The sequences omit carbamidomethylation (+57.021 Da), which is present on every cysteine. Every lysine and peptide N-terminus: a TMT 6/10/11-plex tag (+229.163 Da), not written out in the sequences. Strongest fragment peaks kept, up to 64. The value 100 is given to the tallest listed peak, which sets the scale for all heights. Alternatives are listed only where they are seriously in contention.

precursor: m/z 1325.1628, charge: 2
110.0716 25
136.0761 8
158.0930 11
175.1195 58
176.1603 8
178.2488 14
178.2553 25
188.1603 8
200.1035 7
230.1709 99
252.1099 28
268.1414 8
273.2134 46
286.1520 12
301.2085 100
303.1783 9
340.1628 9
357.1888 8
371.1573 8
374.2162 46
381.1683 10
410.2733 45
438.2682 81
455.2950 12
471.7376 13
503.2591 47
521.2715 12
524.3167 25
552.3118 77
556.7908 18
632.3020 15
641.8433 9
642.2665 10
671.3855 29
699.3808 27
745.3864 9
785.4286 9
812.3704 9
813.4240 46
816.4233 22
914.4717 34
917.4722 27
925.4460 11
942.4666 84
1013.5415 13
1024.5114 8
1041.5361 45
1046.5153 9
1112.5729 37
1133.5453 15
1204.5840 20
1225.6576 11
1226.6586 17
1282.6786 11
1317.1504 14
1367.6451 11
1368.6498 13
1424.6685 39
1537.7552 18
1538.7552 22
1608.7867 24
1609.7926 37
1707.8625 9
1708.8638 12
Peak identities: Imm-H (110.07) | Imm-Y (136.08) | y1-NH3 (158.09) | y1 (175.12) | internal AQ (200.10) | cleaved tag (230.17) | internal HN (252.11) | a1 (273.21) | y2-NH3 (286.15) | b1 (301.21) | y2 (303.18) | y3-NH3 (357.19) | y3 (374.22) | a2 (410.27) | b2 (438.27) | y4 (503.26) | a3 (524.32) | b3 (552.31) | y5 (632.30) | a4 (671.39) | b4 (699.38) | y6 (745.39) | a5 (785.43) | b5 (813.42) | y7 (816.42) | a6 (914.47) | y8 (917.47) | b6-NH3 (925.45) | b6 (942.47) | a7 (1013.54) | b7-NH3 (1024.51) | b7 (1041.54) | y9 (1046.52) | b8 (1112.57) | y10 (1133.55) | y11 (1204.58) | b9 (1225.66) | b9 M+1 (1226.66) | b10 (1282.68) | y12 (1367.65) | y12 M+1 (1368.65) | y13 (1424.67) | y14 (1537.76) | y14 M+1 (1538.76) | y15 (1608.79) | y15 M+1 (1609.79) | y16 (1707.86) | y16 M+1 (1708.86)
Interpretation: AHNFNEVALGYASETAIEEAQR
Estimated confidence: secure, 99%
Other possibilities: n/a
PTMs: only the fixed ones | Error: +2.9 ppm | Intensity explained: 88% | Backbone bonds with an ion: 21 of 21 | Taxon: Desulfitobacterium hafniense | Residues whose order the peaks leave open: none

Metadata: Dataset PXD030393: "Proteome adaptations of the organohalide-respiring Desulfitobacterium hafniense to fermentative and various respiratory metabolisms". Species: Desulfitobacterium hafniense DCB-2. The sample: strain: DCB-2; material: cells; extract: OFF-Gel peptide fraction; fraction: 02. The digestion used trypsin. The fragmentation method was HCD, and the measurements were made on Orbitrap Fusion Lumos.